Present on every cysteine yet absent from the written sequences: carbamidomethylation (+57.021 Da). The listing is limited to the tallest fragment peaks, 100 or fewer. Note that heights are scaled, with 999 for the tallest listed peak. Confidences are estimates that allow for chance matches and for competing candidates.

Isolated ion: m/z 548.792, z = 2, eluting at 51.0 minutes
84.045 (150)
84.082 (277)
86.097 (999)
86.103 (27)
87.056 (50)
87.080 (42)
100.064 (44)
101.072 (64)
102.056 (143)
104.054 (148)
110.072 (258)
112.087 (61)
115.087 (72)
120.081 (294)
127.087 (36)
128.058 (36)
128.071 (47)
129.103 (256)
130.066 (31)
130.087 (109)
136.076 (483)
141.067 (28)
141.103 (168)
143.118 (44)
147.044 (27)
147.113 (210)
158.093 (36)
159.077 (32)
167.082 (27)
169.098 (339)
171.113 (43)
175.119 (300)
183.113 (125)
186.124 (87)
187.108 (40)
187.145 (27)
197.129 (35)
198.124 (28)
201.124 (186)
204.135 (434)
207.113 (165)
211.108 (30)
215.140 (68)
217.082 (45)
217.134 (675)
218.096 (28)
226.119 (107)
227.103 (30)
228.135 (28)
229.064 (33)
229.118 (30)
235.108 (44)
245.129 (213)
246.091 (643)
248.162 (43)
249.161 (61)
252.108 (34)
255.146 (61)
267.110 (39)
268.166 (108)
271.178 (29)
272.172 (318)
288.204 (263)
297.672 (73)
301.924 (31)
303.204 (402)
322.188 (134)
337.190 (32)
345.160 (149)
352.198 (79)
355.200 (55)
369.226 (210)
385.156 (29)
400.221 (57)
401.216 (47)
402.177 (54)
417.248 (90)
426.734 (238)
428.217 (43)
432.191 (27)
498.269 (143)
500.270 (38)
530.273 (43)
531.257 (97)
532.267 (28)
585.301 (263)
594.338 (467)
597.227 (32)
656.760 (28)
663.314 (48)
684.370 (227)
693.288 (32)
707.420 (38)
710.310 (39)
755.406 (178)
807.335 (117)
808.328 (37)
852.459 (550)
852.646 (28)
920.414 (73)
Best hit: PFPAVSPEPR (almost certain, 99%)
Molecular formula: C51H77N13O14; Monoisotopic mass: 1095.5713 Da; Matched intensity: 31%; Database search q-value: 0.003; Taxon: Homo sapiens; Observed mass: 1095.569 Da
Fragment matches: immonium E-H2O = 84.05 | immonium E = 102.06 | immonium R-NH3 = 112.09 | immonium F = 120.08 | y1-NH3+ = 158.09 | y1+ = 175.12 | a2+ = 217.13 | b2+ = 245.13 | y2-NH3+ = 255.15 | internal PAV = 268.17 | y2+ = 272.17 | internal PAVS = 355.20 | y3+ = 401.22 | y8++ = 426.73 | y4+ = 498.27 | y9++ = 500.27 | y5+ = 585.30 | y6+ = 684.37 | y7+ = 755.41 | y8+ = 852.46

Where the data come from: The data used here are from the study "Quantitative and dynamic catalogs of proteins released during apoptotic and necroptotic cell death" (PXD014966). The sample was taken from Homo sapiens. Proteins were digested with trypsin. The peptide ions were fragmented by HCD.